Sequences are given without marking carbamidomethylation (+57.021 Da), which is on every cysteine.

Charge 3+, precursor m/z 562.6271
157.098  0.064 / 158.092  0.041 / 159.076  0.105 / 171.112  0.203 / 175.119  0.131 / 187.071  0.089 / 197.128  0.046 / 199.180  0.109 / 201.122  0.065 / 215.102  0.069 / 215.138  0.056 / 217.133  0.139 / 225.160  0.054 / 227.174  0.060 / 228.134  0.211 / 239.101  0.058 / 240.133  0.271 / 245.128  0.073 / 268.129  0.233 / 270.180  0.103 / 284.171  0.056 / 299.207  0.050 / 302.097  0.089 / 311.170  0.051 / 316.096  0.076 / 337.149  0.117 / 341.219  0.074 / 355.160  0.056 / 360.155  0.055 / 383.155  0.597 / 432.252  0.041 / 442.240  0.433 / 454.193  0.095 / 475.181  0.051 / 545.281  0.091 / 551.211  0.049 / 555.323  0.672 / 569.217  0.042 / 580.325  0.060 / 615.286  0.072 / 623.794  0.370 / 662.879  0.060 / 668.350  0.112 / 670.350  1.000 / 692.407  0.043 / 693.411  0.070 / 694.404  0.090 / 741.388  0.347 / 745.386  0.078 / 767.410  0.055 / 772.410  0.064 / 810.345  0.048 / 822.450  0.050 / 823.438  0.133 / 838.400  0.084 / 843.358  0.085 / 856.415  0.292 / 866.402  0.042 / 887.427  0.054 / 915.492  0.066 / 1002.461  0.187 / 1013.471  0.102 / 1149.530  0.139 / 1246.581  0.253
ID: LGVAVPFDDNLNFHK
Est. probability: 0.99
Elemental formula: C78H116N20O22
Mass error: +1.3 ppm
Share of listed intensity explained: 19%
Bonds covered: 10 of 14
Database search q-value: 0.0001
Source protein: Respiratory burst oxidase homolog (NbrbohB, Q84KK7)
Residues: 440-454
Precursor neutral mass: 1684.859 Da
Marked peaks: b_2 171.112; b_3 270.180; y_2 284.171; b_4 341.219; y_4 545.281; y_10-NH3²⁺ 615.286; y_10²⁺ 623.794; y_6 772.410; y_7 887.427; y_8 1002.461; y_9 1149.530; y_10 1246.581

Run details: The material is from Nicotiana benthamiana. Cleaved with trypsin. The instrument in this experiment was Q Exactive; ions were fragmented by HCD.